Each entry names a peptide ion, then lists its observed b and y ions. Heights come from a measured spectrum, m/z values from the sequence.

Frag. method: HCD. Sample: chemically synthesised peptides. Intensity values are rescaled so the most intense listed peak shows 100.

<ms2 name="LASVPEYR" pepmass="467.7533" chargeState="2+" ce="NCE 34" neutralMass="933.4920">
<productMz>175.12 185.13 272.16 282.64 338.18 467.22 564.28 663.35 750.38 821.42</productMz>
<relInt>100 34 15 24 47 7 99 10 81 41</relInt>
<ann>"y1" "b2" "b3" "y4 2+" "y2" "y3" "y4" "y5" "y6" "y7"</ann>
</ms2>

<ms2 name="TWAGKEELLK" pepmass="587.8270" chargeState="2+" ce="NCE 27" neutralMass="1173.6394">
<productMz>147.11 260.20 288.13 359.17 373.28 444.26 537.30 631.37 759.46 802.37 816.48 887.52 915.46 1028.54</productMz>
<relInt>15 5 38 8 5 15 23 5 5 5 28 100 13 13</relInt>
<ann>"y1" "y2" "b2" "b3" "y3" "y8 2+" "y9 2+" "y5" "y6" "b7" "y7" "y8" "b8" "b9"</ann>
</ms2>

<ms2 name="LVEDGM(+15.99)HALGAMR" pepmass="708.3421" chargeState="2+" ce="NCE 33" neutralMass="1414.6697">
<productMz>175.12 213.16 306.16 377.20 378.20 434.22 451.72 457.23 480.23 514.25 537.74 547.30 602.27 618.34 651.80 755.40 869.38 959.45 982.47 1074.48 1203.52</productMz>
<relInt>74 75 22 13 41 70 10 12 36 9 42 85 55 100 39 95 10 32 11 46 75</relInt>
<ann>"y1" "b2" "y2" "y3" "y7 2+" "y4" "y8 2+" "b4" "y9 2+" "b5" "y10 2+" "y5" "y11 2+" "y6" "y12 2+" "y7" "b8" "y9" "b9" "y10" "y11"</ann>
</ms2>

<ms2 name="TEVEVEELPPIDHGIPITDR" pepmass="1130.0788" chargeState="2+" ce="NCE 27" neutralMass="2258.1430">
<productMz>175.12 231.10 290.15 330.17 391.19 459.21 558.28 601.33 665.86 687.32 714.41 722.40 771.44 786.92 816.36 851.44 900.98 908.49 929.45 965.50 1015.03 1023.52 1026.50 1233.66 1330.71 1443.80 1488.72 1572.84 1658.83 1701.88</productMz>
<relInt>8 3 2 5 3 12 9 33 22 8 2 2 4 2 21 5 3 17 15 1 4 5 2 8 100 6 2 4 8 4</relInt>
<ann>"y1" "b2" "y2" "b3" "y3" "b4" "b5" "y5" "y12 2+" "b6" "y6" "y13 2+" "y7" "y14 2+" "b7" "y15 2+" "y16 2+" "y8" "b8" "y17 2+" "y18 2+" "y9" "b9" "y11" "y12" "y13" "b13" "y14" "b15" "y15"</ann>
</ms2>

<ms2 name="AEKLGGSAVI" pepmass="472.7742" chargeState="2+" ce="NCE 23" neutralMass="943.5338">
<productMz>132.10 201.09 231.17 329.18 357.69 407.23 442.27 499.29 503.28 556.31 616.37 643.34 714.38 744.46 813.45 873.50</productMz>
<relInt>63 10 18 2 23 21 5 3 1 2 4 6 100 18 75 2</relInt>
<ann>"y1" "b2" "y2" "b3" "b8 2+" "b9 2+" "b4" "b5" "y6" "b6" "y7" "b7" "b8" "y8" "b9" "y9"</ann>
</ms2>

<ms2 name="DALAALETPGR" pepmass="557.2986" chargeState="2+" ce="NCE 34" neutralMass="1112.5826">
<productMz>175.12 187.07 300.16 329.19 371.19 430.24 442.23 559.28 672.37 743.40 814.44</productMz>
<relInt>100 24 58 9 15 13 13 22 25 35 33</relInt>
<ann>"y1" "b2" "b3" "y3" "b4" "y4" "b5" "y5" "y6" "y7" "y8"</ann>
</ms2>